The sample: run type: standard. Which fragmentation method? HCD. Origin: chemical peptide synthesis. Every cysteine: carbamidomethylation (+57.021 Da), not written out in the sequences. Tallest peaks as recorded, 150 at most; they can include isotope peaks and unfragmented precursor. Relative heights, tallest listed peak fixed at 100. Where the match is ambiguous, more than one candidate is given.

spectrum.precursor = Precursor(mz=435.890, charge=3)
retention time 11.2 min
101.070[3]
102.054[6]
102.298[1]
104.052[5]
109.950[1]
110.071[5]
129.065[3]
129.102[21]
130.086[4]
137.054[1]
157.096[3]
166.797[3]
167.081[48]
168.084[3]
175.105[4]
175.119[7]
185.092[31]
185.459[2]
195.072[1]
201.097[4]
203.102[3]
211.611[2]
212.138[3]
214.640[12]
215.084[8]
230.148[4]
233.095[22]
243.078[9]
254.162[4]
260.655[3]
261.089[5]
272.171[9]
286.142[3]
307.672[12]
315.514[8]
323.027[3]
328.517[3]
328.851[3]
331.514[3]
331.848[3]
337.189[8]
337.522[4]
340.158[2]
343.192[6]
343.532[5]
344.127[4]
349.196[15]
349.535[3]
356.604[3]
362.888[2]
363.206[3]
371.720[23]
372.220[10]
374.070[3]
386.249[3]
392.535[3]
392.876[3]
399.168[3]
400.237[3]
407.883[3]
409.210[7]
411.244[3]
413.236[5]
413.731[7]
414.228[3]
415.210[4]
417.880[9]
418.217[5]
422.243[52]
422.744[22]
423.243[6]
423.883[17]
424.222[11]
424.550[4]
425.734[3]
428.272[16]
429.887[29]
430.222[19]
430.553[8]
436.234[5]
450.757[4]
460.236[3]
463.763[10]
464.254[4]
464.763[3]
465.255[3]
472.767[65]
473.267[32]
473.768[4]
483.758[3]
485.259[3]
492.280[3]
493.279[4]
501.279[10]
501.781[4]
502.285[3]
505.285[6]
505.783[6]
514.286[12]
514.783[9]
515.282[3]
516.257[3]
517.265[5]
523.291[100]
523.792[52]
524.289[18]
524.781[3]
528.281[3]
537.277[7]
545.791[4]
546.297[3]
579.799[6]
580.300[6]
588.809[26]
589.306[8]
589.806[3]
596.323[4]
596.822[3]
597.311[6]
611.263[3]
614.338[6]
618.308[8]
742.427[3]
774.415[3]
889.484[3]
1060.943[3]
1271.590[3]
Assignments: 102.054 a1 | 104.052 immonium M | 175.119 y1 | 185.092 internal-TT-18 | 203.102 internal-TT | 212.138 internal-TK-18 | 214.640 y3^2 | 230.148 internal-TK | 233.095 a2 | 243.078 b2-18 | 254.162 y2-18 | 261.089 b2 | 272.171 y2 | 307.672 y5^2 | 315.514 y8^3 | 344.127 b3-18 | 349.196 y9^3 | 363.206 y6-17^2 | 371.720 y6^2 | 372.220 y6^2 13C | 392.876 y10^3 | 411.244 y3-17 | 413.236 y7-18^2 | 413.731 y7-17^2 | 422.243 y7^2 | 422.744 y7^2 13C | 423.243 y7^2 13C2 | 428.272 y3 | 429.887 p-18^3 | 430.222 p-18^3 13C | 430.553 p-18^3 13C2 | 463.763 y8-18^2 | 464.254 y8-17^2 | 472.767 y8^2 | 473.267 y8^2 13C | 473.768 y8^2 13C2 | 514.286 y9-18^2 | 514.783 y9-18^2 13C | 515.282 y9-18^2 13C2 | 523.291 y9^2 | 523.792 y9^2 13C | 524.289 y9^2 13C2 | 580.300 y10-17^2 | 588.809 y10^2 | 589.306 y10^2 13C | 589.806 y10^2 13C2 | 596.323 y5-18 | 597.311 y5-17 | 614.338 y5 | 742.427 y6
Candidate peptides:
1) EMTTTKADRPR (99%)
Modified residues: none
Formula: C52H92N18O19S
Share of listed intensity explained: 67%
Backbone bonds with an ion: 9 of 10
Measured neutral mass: 1304.648 Da
Order taken from the database: A7-D8